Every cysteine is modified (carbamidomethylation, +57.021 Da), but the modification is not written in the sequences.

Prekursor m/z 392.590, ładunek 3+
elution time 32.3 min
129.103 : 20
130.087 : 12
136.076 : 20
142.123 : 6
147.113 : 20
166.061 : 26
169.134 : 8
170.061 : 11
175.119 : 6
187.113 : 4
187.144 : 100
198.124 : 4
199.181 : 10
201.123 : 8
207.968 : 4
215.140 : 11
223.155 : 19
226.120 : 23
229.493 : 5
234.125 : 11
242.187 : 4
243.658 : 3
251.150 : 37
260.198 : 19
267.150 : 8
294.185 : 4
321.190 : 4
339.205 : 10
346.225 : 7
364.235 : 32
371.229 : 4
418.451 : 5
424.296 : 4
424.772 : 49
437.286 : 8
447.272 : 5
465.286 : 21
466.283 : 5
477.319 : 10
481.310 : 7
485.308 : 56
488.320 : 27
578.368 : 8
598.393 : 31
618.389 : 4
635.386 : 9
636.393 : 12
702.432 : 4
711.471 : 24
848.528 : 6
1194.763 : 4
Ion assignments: y1-H2O (129.103), y1-NH3 (130.087), y1 (147.113), a2 (187.144), internal PQ-CO (198.124), b2 (215.140), internal IH-CO (223.155), internal PQ (226.120), y2-H2O (242.187), internal IH (251.150), y2 (260.198), internal LPQ (339.205), b6++ (346.225), internal IIH (364.235), y3-NH3 (371.229), y7++ (424.772), a4 (437.286), b4-H2O (447.272), b4 (465.286), internal IIHI (477.319), y8++ (481.310), y4 (485.308), b5 (578.368), y5 (598.393), y6 (711.471), y7 (848.528)
Top candidate: TIIHILPQLK
Confidence: 99%
Theoretical neutral mass: 1174.7438 Da
Intensity explained: 72%
Bond coverage: 7 of 9
Measured neutral mass: 1174.748 Da
Residues whose order the peaks leave open: T1-I2, P7-Q8

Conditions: Conditions of this sample: organism: Plasmodium falciparum; strain: NF54; extract: streptavidin pull-down of biotinylated proteins; method: nanoLC-MS/MS Orbitrap Exploris 480 DDA positive mode. Protein cleavage by trypsin. The spectra were recorded with HCD fragmentation.